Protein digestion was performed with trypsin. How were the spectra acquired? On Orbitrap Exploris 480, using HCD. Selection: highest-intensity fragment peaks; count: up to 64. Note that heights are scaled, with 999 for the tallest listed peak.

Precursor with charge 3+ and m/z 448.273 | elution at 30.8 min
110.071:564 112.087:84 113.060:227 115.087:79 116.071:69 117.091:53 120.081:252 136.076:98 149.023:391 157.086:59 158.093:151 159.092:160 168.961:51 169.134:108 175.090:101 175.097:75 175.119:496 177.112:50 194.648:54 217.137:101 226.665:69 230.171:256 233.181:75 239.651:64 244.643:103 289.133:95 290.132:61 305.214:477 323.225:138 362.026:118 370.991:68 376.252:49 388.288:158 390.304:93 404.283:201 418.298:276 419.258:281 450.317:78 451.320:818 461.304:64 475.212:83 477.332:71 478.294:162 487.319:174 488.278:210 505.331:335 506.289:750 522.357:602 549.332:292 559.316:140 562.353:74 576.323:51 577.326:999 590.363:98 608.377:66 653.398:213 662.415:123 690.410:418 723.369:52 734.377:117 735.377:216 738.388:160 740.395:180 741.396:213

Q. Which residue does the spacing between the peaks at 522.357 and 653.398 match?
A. Here the gap is 131.041, a match for methionine (M) with its residue mass of 131.040.

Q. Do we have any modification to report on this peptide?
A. Yes, list a TMTpro tag on the N-terminus and a TMTpro tag on K7.

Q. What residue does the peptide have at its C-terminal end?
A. Residue: lysine (K).

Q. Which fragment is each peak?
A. 451.320: y1 +K[TMTpro], 522.357: y2 +A, 653.398: y3 +M, 419.258: b1 +[TMTpro]-N, 506.289: b2 +S, 577.326: b3 +A, 690.410: b4 +L, 505.331: y2-NH3, 488.278: b2-H2O, 559.316: b3-H2O, 478.294: a2, 549.332: a3, 662.415: a4, 305.214: tag ion

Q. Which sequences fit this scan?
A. [TMTpro]-NSALMAK[TMTpro]
P(correct): 99%